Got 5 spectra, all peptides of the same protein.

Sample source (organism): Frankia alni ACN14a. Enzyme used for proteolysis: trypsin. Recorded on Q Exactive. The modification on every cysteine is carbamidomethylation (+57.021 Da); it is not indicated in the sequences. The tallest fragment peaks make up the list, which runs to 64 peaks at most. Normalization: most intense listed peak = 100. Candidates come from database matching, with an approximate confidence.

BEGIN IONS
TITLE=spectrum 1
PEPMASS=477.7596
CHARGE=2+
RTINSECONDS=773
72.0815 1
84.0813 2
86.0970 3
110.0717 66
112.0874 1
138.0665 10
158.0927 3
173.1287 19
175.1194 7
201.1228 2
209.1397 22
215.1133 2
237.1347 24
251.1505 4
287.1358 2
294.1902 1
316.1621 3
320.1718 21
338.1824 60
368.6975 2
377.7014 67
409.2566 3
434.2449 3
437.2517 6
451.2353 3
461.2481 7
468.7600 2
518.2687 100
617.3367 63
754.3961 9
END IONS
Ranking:
1. SLHVGGATGR (near certain, 99%)
Peak identities: imm. V = 72.08; imm. L/I = 86.10; imm. H = 110.07; imm. R-NH3 = 112.09; y1-NH3 = 158.09; a2 = 173.13; y1 = 175.12; b2 = 201.12; internal HV-CO = 209.14; y2-NH3 = 215.11; internal HV = 237.13; internal LH = 251.15; internal GGAT = 287.14; y3-NH3 = 316.16; b3-H2O = 320.17; b3 = 338.18; y8-H2O^2+ = 368.70; y8^2+ = 377.70; a4 = 409.26; y9^2+ = 434.24; b4 = 437.25; y5 = 461.25; y6 = 518.27; y7 = 617.34; y8 = 754.40

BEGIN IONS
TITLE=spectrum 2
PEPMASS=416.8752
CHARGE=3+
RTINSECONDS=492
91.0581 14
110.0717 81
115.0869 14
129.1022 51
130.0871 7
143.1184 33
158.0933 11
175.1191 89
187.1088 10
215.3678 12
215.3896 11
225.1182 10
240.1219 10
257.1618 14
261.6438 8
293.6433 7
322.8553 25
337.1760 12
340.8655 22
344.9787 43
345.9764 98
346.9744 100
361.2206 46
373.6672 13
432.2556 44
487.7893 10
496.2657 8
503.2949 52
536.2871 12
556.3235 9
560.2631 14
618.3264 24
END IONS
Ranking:
1. AM(ox)RGQADAASVR (near certain, 99%)
Peak identities: y1-NH3 = 158.09; y1 = 175.12; y2-NH3 = 257.16; y3 = 361.22; b7^2+ = 373.67; y4 = 432.26; b5-CH4SO = 496.27; y5 = 503.29; b5 = 560.26; y6 = 618.33

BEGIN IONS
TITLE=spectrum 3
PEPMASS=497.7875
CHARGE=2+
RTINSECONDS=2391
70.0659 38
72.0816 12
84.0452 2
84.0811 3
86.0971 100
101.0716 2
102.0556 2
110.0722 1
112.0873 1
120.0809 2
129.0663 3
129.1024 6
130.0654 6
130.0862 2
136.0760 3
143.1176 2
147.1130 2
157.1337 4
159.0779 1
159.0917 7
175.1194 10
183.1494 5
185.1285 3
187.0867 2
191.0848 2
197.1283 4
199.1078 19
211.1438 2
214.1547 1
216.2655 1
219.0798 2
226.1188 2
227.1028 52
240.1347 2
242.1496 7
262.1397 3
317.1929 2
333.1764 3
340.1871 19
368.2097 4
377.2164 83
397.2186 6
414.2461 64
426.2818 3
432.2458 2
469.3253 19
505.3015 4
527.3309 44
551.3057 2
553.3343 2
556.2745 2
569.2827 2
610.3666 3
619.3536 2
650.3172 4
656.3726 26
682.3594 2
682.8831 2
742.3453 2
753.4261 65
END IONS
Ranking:
1. AGLPELPAAR (near certain, 99%)
Peak identities: imm. P = 70.07; imm. E-H2O = 84.05; imm. L/I = 86.10; a2 = 101.07; imm. E = 102.06; imm. R-NH3 = 112.09; b2 = 129.07; y1 = 175.12; internal LP-CO = 183.15; internal PE-CO = 199.11; internal LP = 211.14; a3 = 214.15; internal PE = 227.10; internal PAA = 240.13; b3 = 242.15; y3 = 317.19; internal LPE = 340.19; y7-H2O^2+ = 368.21; y7^2+ = 377.22; y4-NH3 = 397.22; y4 = 414.25; y5 = 527.33; y6 = 656.37; y7 = 753.43

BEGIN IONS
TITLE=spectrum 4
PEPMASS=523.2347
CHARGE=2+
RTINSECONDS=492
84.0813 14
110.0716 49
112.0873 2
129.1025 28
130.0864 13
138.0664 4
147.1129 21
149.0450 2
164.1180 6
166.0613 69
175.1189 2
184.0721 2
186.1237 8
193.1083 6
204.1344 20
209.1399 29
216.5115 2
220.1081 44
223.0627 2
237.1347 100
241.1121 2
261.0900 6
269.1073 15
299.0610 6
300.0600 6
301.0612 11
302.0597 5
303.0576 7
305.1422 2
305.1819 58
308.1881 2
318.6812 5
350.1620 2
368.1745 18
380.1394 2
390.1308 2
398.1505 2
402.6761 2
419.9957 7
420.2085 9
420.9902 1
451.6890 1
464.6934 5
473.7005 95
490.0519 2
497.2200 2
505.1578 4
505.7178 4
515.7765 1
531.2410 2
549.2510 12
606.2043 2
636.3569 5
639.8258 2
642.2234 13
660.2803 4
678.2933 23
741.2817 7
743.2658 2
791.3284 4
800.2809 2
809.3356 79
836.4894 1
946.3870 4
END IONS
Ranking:
1. VHMEEDTGK (near certain, 99%)
Peak identities: imm. K-NH3 = 84.08; imm. H = 110.07; y1-H2O = 129.10; y1-NH3 = 130.09; y1 = 147.11; y2-H2O = 186.12; y2 = 204.13; a2 = 209.14; b2 = 237.13; internal HM-CO = 241.11; internal ME = 261.09; internal HM = 269.11; y3 = 305.18; b3-H2O = 350.16; b3 = 368.17; internal HME-H2O = 380.14; internal MEE = 390.13; internal HME = 398.15; y4 = 420.21; y8-H2O^2+ = 464.69; y8^2+ = 473.70; b4 = 497.22; internal MEED = 505.16; y5-H2O = 531.24; y5 = 549.25; y6-H2O = 660.28; y6 = 678.29; b6 = 741.28; y7-H2O = 791.33; y7 = 809.34; y8 = 946.39

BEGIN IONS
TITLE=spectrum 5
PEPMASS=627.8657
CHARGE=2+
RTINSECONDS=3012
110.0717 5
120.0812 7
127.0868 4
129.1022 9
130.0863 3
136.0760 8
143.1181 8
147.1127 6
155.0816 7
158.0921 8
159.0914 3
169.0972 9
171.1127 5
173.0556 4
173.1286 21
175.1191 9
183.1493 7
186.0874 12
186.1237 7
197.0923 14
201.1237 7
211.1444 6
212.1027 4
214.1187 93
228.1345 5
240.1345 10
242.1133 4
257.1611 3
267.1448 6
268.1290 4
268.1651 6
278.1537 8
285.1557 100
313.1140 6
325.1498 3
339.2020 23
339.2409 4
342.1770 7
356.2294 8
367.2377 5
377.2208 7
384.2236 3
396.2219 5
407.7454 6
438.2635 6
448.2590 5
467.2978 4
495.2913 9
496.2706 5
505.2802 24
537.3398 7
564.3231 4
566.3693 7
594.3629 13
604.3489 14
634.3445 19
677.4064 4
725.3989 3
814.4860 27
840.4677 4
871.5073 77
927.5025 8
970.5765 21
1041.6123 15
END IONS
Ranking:
1. VNAVGPLVGAVMK (near certain, 99%)
Peak identities: internal GP-CO = 127.09; y1-H2O = 129.10; y1-NH3 = 130.09; internal AV-CO = 143.12; y1 = 147.11; internal GP = 155.08; internal NA-CO = 158.09; internal AV = 171.11; internal PL-CO = 183.15; internal NA = 186.09; a2 = 186.12; b2-NH3 = 197.09; internal PL = 211.14; b2 = 214.12; internal AVG = 228.13; a3 = 257.16; b3-H2O = 267.14; b3-NH3 = 268.13; internal GPL = 268.17; y2 = 278.15; b3 = 285.16; internal NAVG = 342.18; a4 = 356.23; y3 = 377.22; b4 = 384.22; y8^2+ = 407.75; y4 = 448.26; y5 = 505.28; internal PLVGAV = 537.34; y6 = 604.35; y8 = 814.49; y9 = 871.51; y10 = 970.58; y11 = 1041.61

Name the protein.
Aspartyl/glutamyl-tRNA(Asn/Gln) amidotransferase subunit B (gatB, Q0RDI4).

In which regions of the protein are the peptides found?
VHMEEDTGK (138-146), SLHVGGATGR (147-156), AGLPELPAAR (321-330), VNAVGPLVGAVMK (471-483), AMRGQADAASVR (484-495).

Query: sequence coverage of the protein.
11% (54 of 505 residues).